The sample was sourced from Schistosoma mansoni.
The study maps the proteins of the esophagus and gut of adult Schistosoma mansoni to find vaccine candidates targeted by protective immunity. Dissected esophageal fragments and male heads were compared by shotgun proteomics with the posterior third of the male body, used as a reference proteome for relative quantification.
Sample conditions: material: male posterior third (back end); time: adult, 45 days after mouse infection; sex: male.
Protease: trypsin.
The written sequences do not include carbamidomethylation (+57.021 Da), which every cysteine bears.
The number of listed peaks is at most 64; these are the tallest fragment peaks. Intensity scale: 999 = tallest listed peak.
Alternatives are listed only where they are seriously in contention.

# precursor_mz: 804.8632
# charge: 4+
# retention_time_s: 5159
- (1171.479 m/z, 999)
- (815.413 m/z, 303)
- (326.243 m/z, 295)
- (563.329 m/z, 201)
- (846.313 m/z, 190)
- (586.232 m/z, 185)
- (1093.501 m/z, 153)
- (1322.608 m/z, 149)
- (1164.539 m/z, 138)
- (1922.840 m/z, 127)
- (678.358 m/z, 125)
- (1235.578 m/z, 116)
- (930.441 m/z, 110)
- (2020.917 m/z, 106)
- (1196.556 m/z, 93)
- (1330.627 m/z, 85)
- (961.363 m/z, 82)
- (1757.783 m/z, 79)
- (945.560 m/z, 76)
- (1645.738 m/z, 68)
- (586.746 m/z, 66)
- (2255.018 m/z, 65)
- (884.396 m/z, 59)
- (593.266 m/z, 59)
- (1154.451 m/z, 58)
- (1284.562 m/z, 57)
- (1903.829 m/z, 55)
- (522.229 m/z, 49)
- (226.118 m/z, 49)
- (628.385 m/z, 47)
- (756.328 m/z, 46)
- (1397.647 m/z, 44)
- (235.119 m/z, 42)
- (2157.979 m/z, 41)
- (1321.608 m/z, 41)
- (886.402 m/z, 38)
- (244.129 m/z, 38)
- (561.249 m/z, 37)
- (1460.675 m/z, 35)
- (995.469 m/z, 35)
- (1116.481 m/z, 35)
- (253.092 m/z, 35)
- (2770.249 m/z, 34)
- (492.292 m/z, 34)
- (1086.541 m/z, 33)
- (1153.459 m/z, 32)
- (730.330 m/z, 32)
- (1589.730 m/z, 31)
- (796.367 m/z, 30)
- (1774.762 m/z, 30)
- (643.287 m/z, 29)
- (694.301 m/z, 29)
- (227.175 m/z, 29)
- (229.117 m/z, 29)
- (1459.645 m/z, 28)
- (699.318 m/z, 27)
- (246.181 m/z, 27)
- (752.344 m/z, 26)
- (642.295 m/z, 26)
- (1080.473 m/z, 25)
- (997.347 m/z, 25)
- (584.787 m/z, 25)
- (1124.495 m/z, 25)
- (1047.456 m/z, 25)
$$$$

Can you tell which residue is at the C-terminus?
That is arginine (R).

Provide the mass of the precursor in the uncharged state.
3215.424 Da, found by subtracting 1.00728 from the m/z and multiplying the difference by 4.

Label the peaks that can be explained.
m/z 492.29: y4
m/z 563.33: y5 +A
m/z 678.36: y6 +D
m/z 815.41: y7 +H
m/z 930.44: y8 +D
m/z 1093.50: y9 +Y
m/z 1164.54: y10 +A
m/z 1235.58: y11 +A
m/z 1322.61: y12 +S
m/z 730.33: y13 2+ +H
m/z 1645.74: y15 +GE
m/z 1774.76: y16 +E
m/z 2020.92: y18 +VF
m/z 2157.98: y19 +H
m/z 2255.02: y20 +P
m/z 752.34: y20 3+
m/z 561.25: b5
m/z 1196.56: b11
m/z 1757.78: b16
m/z 1903.83: y17-H2O

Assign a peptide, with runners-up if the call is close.
TTDKDLSNSPHVFEGEHSAAYDHDAFLGR
Estimated confidence: probable, 90%
Further peaks fit a co-eluting peptide: VILIPIDGSDHCDR/2 at m/z 805.40, with b3 326.24, y7 846.31, y10 1171.48, y11 1284.56, y12 1397.65